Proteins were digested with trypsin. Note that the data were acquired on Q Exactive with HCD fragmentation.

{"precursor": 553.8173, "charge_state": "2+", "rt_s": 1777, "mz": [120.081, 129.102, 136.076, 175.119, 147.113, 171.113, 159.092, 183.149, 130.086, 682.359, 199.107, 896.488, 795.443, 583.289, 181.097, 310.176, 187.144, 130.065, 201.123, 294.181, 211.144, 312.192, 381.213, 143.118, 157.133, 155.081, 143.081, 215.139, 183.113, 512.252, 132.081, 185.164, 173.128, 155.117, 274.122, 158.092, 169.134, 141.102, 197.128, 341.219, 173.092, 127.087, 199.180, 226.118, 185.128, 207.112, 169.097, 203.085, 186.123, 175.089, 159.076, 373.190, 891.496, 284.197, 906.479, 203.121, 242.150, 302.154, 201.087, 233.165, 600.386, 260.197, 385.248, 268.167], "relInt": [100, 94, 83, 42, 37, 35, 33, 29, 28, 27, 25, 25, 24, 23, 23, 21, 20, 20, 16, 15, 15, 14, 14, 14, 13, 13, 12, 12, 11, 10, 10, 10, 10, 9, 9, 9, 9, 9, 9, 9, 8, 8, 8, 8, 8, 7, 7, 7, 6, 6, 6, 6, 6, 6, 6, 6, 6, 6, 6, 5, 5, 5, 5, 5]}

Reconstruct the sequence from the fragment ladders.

A neutral mass of 1105.620 Da follows from the precursor at m/z 553.8173 with charge 2+.

y ions, from the C-terminus, starting at water plus a proton (19.018):
y1 147.113: +128.095 = K
y2 310.176: +163.063 = Y
y3 381.213: +71.037 = A
y4 512.252: +131.039 = M
y5 583.289: +71.037 = A
y6 682.359: +99.070 = V
y7 795.443: +113.084 = L/I
y8 896.488: +101.045 = T
From: last y ion; to: whole peptide (MH+); difference: 210.14 = a gap consistent with L/I + P

We read the b series from the N-terminus, starting from a proton (1.007):
b2 211.144: +210.137 = a gap consistent with L/I + P
b3 312.192: +101.048 = T

Sequence with mass gaps: [210.137]TLVAMAYK. L stands for leucine or isoleucine, which have the same mass.

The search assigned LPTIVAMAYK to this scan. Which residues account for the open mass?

210.137: LP, 210.137 by calculation
Peptide mass: 1105.621 Da (calculated).

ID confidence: 99%
Identified fragments: 129.102 [y1-H2O]; 136.076 [immonium Y]; 147.113 [y1]; 183.149 [a2]; 130.086 [y1-NH3]; 682.359 [y6]; 896.488 [y8]; 795.443 [y7]; 583.289 [y5]; 310.176 [y2]; 294.181 [b3-H2O]; 211.144 [b2]; 312.192 [b3]; 381.213 [y3]; 512.252 [y4]; 274.122 [int AMA]; 373.190 [int VAMA]; 284.197 [a3]; 302.154 [int VAM]